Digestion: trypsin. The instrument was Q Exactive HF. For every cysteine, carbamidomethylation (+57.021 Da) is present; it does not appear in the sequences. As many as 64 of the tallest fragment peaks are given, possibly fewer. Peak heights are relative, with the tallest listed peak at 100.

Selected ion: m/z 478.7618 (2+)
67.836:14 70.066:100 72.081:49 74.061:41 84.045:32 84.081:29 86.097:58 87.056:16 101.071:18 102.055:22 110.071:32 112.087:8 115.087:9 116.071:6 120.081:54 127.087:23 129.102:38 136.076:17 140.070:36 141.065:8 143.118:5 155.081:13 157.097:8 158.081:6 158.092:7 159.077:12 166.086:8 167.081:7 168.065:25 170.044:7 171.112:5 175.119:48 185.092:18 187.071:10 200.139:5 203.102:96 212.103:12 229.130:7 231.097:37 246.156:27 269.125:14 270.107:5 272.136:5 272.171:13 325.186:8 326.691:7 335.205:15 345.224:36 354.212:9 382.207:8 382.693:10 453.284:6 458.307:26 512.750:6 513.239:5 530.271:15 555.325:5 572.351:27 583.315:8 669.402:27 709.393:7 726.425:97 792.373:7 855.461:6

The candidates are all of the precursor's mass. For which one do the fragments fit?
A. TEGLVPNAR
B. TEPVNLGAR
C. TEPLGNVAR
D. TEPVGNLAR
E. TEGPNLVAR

TEGPNLVAR, choice E.

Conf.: 0.99
Fragment annotation:
mz,ion
70.066,imm(P)
726.425,y7
203.102,a2
86.097,imm(L/I)
72.081,imm(V)
175.119,y1
74.061,a1
231.097,b2
345.224,y3
84.045,imm(E-18)
246.156,y2
669.402,y6
572.351,y5
458.307,y4
127.087,internal GP-28
102.055,imm(E)
87.056,imm(N)
335.205,y6(2+)
269.125,internal GPN
155.081,internal GP
159.077,internal EG-28
212.103,internal PN
187.071,internal EG
112.087,imm(R-17)
382.207,internal GPNL
325.186,internal PNL
326.691,y6-17(2+)
229.130,y2-17
158.092,y1-17
709.393,y7-17
855.461,y8
270.107,b3-18
143.118,internal VA-28
555.325,y5-17
171.112,internal VA